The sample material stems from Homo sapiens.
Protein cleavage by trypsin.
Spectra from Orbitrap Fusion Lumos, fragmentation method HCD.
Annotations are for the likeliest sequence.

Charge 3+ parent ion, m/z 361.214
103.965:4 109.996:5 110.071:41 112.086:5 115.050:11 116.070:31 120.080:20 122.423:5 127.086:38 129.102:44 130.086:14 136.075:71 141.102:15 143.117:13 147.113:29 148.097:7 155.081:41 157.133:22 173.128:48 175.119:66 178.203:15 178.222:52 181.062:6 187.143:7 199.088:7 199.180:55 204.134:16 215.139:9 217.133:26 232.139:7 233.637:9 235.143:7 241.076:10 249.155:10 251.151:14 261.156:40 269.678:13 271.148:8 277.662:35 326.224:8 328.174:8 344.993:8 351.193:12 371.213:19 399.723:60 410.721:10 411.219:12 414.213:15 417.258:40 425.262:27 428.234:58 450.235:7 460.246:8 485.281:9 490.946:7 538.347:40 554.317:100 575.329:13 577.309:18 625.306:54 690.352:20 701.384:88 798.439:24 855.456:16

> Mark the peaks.
175.119 (y1 +R) | 417.258 (y2 +K(gg)) | 554.317 (y3 +H) | 277.662 (y3^2+) | 701.384 (y4 +F) | 351.193 (y4^2+) | 798.439 (y5 +P) | 399.723 (y5^2+) | 855.456 (y6 +G) | 428.234 (y6^2+) | 199.180 (a2) | 110.071 (imm. H) | 112.086 (imm. R-NH3) | 120.080 (imm. F)

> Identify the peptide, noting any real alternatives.
ILGPFHK(gg)R
Certainty: high, 99%

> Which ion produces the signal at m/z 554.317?
m/z 554.317, ion y3, the last 3 residues (HKR), charge 1+.